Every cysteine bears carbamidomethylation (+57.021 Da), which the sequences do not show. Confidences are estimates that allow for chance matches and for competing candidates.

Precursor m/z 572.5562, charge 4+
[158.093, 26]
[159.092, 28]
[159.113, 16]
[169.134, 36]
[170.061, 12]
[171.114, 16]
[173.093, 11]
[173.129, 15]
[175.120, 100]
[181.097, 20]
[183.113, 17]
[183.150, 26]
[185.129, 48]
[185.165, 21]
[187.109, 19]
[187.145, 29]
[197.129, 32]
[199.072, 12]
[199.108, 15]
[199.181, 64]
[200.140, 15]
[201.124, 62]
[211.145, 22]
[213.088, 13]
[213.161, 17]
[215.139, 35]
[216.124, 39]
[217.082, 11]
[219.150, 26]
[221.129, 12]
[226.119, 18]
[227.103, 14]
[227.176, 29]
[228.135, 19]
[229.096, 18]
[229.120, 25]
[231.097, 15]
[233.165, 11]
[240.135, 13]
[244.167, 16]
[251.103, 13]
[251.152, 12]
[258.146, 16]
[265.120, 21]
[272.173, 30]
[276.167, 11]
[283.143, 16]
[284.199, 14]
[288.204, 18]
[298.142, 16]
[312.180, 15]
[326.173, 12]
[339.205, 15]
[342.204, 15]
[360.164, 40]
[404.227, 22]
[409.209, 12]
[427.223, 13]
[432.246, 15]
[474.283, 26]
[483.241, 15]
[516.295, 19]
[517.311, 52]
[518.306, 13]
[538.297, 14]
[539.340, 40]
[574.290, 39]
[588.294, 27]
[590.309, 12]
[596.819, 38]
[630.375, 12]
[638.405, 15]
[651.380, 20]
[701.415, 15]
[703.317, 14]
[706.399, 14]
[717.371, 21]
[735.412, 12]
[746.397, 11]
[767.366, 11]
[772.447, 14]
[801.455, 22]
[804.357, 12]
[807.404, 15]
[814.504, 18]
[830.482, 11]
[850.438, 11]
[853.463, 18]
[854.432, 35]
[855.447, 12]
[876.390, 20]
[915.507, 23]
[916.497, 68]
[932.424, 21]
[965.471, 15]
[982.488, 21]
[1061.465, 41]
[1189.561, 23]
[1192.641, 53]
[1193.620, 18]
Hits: {"ALVFQPVTELKEQTDFEHR": 0.99}
PTMs: none | Molecular formula: C103H159N27O32 | Calculated mass: 2286.1644 Da | Precursor mass error: +13.6 ppm | Cleavages seen: 10 of 18 | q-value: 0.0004 | Organism: Cavia porcellus | Precursor neutral mass: 2286.196 Da | Residues whose order the peaks leave open: A1-L2, F4-L10, F16-E17
Identified fragments:
175.12,y1
312.18,y2
588.29,y4
703.32,y5
804.36,y6
932.42,y7
1061.47,y8
1189.56,y9
185.13,b2
284.20,b3
850.44,b15(2+)
158.09,y1-NH3
807.40,y13-H2O(2+)

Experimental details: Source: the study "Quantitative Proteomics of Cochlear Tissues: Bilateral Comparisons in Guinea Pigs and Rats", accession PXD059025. Species in the dataset: Rattus norvegicus and Cavia porcellus. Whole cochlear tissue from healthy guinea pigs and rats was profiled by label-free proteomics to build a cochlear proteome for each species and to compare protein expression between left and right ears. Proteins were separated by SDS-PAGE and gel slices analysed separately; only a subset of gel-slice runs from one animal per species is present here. Whole cochlea protein extraction, SDS-PAGE separation (about 90 µg protein), in-gel trypsin digestion of gel slices; nanoLC (UltiMate 3000) on Q Exactive Orbitrap, data-dependent top-10 MS/MS, label-free. Sample conditions: run type: fraction series; material: cochlea (whole tissue); health: healthy; extract: SDS-PAGE in-gel trypsin digest; fraction: gel slice 3. Proteins were cut into peptides with trypsin. MS/MS on Q Exactive, fragmentation by HCD.